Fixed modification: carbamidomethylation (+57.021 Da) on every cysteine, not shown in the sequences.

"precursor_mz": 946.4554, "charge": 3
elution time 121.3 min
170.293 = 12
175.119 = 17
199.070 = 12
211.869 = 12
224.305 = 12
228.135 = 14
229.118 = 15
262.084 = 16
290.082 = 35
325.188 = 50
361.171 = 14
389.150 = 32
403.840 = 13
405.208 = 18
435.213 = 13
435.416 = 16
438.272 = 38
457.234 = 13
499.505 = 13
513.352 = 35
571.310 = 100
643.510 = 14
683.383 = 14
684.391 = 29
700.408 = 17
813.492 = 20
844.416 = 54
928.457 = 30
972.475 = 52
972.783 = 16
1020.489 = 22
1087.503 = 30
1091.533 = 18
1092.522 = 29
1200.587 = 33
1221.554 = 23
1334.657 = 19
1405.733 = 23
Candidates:
* CEVEAPGPVHVYWLLDGAPVQDTER - 0.90
Modified residues: only the fixed ones
Chemical formula: C126H189N33O40S
Calculated monoisotopic mass: 2836.3490 Da
Explained intensity: 36%
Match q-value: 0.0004
Precursor neutral mass: 2836.344 Da
Residues the ladder does not order: C1-E2, E4-L14, G17-A18, P19-D22, T23-E24
Fragment annotation:
170.293 = 12 ?
175.119 = 17 y(1)
199.070 = 12 ?
211.869 = 12 ?
224.305 = 12 ?
228.135 = 14 ?
229.118 = 15 ?
262.084 = 16 a(2)
290.082 = 35 b(2)
325.188 = 50 PVQ internal
361.171 = 14 ?
389.150 = 32 b(3)
403.840 = 13 ?
405.208 = 18 y(3)
435.213 = 13 ?
435.416 = 16 ?
438.272 = 38 ?
457.234 = 13 ?
499.505 = 13 ?
513.352 = 35 ?
571.310 = 100 ?
643.510 = 14 ?
683.383 = 14 ?
684.391 = 29 ?
700.408 = 17 ?
813.492 = 20 ?
844.416 = 54 y(7)
928.457 = 30 ?
972.475 = 52 y(9)
972.783 = 16 ?
1020.489 = 22 ?
1087.503 = 30 y(10)
1091.533 = 18 ?
1092.522 = 29 ?
1200.587 = 33 y(11)
1221.554 = 23 ?
1334.657 = 19 ?
1405.733 = 23 ?

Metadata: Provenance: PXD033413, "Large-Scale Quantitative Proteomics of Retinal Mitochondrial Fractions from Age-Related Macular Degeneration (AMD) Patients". Sample origin: Homo sapiens. Sample details: material: retinal pigment epithelium, organelle-enriched fraction; clinical group: no AMD (Minnesota Grading System stage 1). Protease for the digest: trypsin. Instrument used: Orbitrap Fusion Lumos.